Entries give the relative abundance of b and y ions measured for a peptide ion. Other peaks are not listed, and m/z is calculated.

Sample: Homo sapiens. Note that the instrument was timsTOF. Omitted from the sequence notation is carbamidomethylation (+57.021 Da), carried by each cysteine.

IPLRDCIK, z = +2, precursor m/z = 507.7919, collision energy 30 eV
260.197 <907> <y2>, 420.228 <944> <y3>, 480.329 <648> <b4>, 535.254 <361> <y4>, 595.356 <750> <b5>, 691.356 <1000> <y5>, 755.387 <361> <b6>, 804.440 <621> <y6>,
868.471 <657> <b7>, 901.492 <621> <y7>

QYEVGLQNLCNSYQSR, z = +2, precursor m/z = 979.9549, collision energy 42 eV
520.240 <1000> <b4>, 553.273 <420> <y4>, 640.305 <330> <y5>, 690.346 <482> <b6>, 1027.463 <634> <y8>, 1045.531 <250> <b9>, 1141.505 <598> <y9>, 1269.564 <464> <y10>,
1439.670 <482> <y12>, 1569.700 <464> <b13>

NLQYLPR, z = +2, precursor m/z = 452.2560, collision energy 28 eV
228.134 <437> <b2>, 272.172 <517> <y2>, 385.256 <241> <y3>, 519.256 <408> <b4>, 548.319 <718> <y4>, 632.340 <408> <b5>, 676.378 <1000> <y5>, 789.462 <264> <y6>

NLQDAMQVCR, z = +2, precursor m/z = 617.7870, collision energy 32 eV
228.134 <55> <b2>, 335.150 <306> <y2>, 356.193 <82> <b3>, 434.218 <286> <y3>, 471.220 <73> <b4>, 542.257 <147> <b5>, 562.277 <481> <y4>, 673.297 <91> <b6>,
693.317 <450> <y5>, 764.354 <409> <y6>, 801.356 <28> <b7>, 879.381 <1000> <y7>, 900.424 <29> <b8>, 1007.440 <627> <y8>, 1060.455 <127> <b9>, 1120.524 <16> <y9>

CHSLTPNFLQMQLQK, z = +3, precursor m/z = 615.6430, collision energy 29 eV
275.171 <385> <y2>, 298.097 <396> <b2>, 388.210 <557> <y6++>, 388.255 <500> <y3>, 405.682 <526> <b7++>, 444.752 <807> <y7++>, 479.216 <557> <b8++>, 498.213 <417> <b4>,
516.314 <302> <y4>, 535.758 <401> <b9++>, 599.261 <828> <b5>, 599.787 <917> <b10++>, 623.834 <438> <y10++>, 647.354 <688> <y5>, 665.308 <578> <b11++>, 729.337 <729> <b12++>,
775.413 <604> <y6>, 785.879 <505> <b13++>, 810.356 <500> <b7>, 888.497 <588> <y7>, 957.425 <1000> <b8>, 1035.566 <672> <y8>, 1070.509 <135> <b9>

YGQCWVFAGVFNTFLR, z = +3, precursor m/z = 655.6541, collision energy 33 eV
349.151 <529> <b3>, 399.219 <928> <y6++>, 435.271 <353> <y3>, 509.181 <1000> <b4>, 536.319 <451> <y4>, 650.362 <601> <y5>, 695.261 <405> <b5>, 794.329 <843> <b6>,
797.430 <477> <y6>, 896.499 <582> <y7>, 941.397 <412> <b7>, 953.520 <523> <y8>, 1024.557 <379> <y9>, 1069.456 <314> <b9>, 1168.524 <163> <b10>, 1171.626 <314> <y10>